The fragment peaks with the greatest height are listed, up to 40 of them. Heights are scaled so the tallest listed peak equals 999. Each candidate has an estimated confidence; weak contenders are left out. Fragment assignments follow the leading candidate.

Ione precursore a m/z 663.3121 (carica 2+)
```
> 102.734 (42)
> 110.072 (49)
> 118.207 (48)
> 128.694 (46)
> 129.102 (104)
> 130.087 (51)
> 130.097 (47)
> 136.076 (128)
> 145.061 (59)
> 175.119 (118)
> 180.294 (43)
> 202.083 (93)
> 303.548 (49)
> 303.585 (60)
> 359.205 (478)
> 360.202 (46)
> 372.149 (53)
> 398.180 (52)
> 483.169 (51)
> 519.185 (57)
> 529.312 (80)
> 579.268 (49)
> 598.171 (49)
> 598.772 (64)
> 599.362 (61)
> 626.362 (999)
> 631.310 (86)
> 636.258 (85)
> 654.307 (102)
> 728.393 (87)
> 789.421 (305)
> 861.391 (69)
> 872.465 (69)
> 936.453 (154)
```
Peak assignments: 175.12: y1; 359.21: y3; 529.31: y5; 626.36: y6; 789.42: y7; 936.45: y8; 145.06: b2; 202.08: b3; 872.47: y8-CH4SO; 372.15: b5-H2O; 519.19: b6-H2O; 636.26: b7-CH4SO; 631.31: prec-CH4SO 2+; 654.31: prec-H2O 2+; 136.08: Y immonium
Putative peptide: SGGSTM(ox)YPGLPSR
Confidence: secure, 99%
Competing matches: n/a
PTMs: oxidation on M6; Share of listed intensity explained: 73%; Bond coverage: 8 of 12; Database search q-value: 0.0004; Protein match: Actin-related protein 2 (ACTR2, A7MB62); Residues: 304-316; Precursor neutral mass: 1324.610 Da; Peptide ends: one end was not made by the enzyme

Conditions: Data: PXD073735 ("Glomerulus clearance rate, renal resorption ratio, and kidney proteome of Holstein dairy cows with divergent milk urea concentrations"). The sample analysed here came from Bos taurus. Digestion enzyme: trypsin. Acquired on Q Exactive HF.